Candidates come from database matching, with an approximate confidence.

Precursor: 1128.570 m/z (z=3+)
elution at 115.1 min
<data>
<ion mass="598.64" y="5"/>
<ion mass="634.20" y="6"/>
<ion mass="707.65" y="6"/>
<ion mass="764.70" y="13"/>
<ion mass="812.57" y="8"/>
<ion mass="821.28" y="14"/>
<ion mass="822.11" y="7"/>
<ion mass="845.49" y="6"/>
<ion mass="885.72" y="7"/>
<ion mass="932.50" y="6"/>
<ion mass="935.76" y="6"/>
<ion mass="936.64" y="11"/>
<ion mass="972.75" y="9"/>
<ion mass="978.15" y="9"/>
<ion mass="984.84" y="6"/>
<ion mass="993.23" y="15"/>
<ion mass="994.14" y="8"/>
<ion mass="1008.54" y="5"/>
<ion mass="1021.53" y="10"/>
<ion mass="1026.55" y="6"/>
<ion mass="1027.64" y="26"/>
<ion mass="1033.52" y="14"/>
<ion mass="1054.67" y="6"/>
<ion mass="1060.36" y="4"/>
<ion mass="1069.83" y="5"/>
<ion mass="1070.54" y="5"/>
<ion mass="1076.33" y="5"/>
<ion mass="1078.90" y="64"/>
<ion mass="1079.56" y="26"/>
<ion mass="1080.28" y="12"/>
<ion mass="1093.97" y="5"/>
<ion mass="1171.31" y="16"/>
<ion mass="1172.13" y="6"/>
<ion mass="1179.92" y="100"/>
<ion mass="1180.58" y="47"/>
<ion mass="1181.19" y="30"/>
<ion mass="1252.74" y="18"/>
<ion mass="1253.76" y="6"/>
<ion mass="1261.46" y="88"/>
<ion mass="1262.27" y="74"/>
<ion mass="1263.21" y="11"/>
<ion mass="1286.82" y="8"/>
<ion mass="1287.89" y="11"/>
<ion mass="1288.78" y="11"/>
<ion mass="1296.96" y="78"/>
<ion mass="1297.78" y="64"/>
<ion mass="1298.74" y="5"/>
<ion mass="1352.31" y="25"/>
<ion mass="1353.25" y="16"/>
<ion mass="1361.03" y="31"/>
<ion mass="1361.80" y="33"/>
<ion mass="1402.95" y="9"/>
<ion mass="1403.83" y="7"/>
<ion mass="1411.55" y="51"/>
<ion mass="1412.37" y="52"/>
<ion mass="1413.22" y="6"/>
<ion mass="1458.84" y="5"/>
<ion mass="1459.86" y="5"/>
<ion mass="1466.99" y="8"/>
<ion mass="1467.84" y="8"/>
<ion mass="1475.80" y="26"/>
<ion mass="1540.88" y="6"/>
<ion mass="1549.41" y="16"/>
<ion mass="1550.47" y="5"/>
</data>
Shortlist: {"STVFQTQAYSDGNNTELNFANLRPGTVVAIR": "near certain"}
Modified residues: none; Chemical formula: C147H231N43O49; Explained intensity: 43%; Backbone bonds with an ion: 13 of 30; Residues the ladder does not order: S1-Q5, S10-D11, G12-N13, N14-T15, F19-A20, N21-R23, P24-R31
Peaks accounted for:
| m/z | ion |
|---|---|
| 1179.92 | y22++ |
| 1261.46 | y23++ |
| 1296.96 | y24++ |
| 1078.90 | y20++ |
| 1411.55 | y26++ |
| 1361.03 | y25++ |
| 993.23 | y18++ |
| 821.28 | y15++ |
| 764.70 | y14++ |
| 1287.89 | y24-H2O++ |
| 812.57 | y8 |
| 1286.82 | b23++ |
| 885.72 | y16++ |
| 1026.55 | b9 |
| 845.49 | b8-H2O |
| 707.65 | y13++ |
| 598.64 | y11++ |
| 1008.54 | b9-H2O |

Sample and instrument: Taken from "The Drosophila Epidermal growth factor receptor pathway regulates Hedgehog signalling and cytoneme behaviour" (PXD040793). The sample was prepared from Drosophila melanogaster. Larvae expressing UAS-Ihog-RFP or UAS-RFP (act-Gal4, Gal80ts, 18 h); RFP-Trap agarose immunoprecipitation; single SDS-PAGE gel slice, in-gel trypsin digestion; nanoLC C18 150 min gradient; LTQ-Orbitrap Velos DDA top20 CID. Recorded for this sample: material: whole larvae; genotype: act-Gal4, Gal80ts > UAS-Ihog-RFP; treatment: RFP-Trap pull-down of Ihog-RFP; time: 18 h transgene expression; extract: RFP-Trap immunoprecipitate. Peptides were generated by digestion with trypsin. Precursors were fragmented using CID; instrument: LTQ Orbitrap Velos. Fragment tolerance: 0.5 m/z.